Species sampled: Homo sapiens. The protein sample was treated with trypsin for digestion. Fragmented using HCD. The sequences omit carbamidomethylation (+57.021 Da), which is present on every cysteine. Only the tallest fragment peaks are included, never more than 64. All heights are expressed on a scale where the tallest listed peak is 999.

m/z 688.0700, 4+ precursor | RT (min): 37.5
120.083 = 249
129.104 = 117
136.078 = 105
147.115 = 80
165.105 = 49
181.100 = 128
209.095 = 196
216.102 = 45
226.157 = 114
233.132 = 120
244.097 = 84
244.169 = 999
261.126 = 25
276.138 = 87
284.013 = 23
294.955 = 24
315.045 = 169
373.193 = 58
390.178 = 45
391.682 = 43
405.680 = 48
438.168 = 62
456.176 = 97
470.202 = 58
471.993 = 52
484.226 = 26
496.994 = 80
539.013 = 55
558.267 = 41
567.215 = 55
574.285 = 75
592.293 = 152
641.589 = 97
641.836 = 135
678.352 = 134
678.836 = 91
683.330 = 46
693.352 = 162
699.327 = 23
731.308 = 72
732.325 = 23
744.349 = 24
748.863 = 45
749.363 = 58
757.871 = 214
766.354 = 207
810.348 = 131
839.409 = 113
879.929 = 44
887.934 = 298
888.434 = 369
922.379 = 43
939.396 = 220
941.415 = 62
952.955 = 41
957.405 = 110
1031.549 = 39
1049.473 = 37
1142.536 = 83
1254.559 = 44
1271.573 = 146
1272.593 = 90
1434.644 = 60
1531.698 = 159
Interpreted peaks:
147.115 y1 +K
244.169 y2 +P
574.285 y5 +NTD
693.352 y12^2+
757.871 y13^2+ +E
839.409 y14^2+ +Y
887.934 y15^2+ +P
592.293 y15^3+
129.104 y1-H2O
226.157 y2-H2O
748.863 y13-H2O^2+
749.363 y13-NH3^2+
209.095 b2-H2O
484.226 b4-H2O
699.327 b6-H2O
957.405 b8-H2O
216.102 int(NT)
233.132 int(PY-CO)
244.097 int(EN)
261.126 int(PY)
276.138 int(FQ)
373.193 int(PFQ)
120.083 imm F
136.078 imm Y
888.434 y15^2+ isotope
Candidate: EPFQNTEEPYENIRNEGQNTDPK (prob. 0.90)
Modifications: none
Theoretical neutral mass: 2748.2263 Da
Mass error: +8.9 ppm
Share of listed intensity explained: 56%
Protein: Paired immunoglobulin-like type 2 receptor alpha (PILRA, Q9UKJ1)
Protein positions: 237-259
Organism: Homo sapiens
Residues the ladder does not order: E1-E8, N12-Q18, N19-D21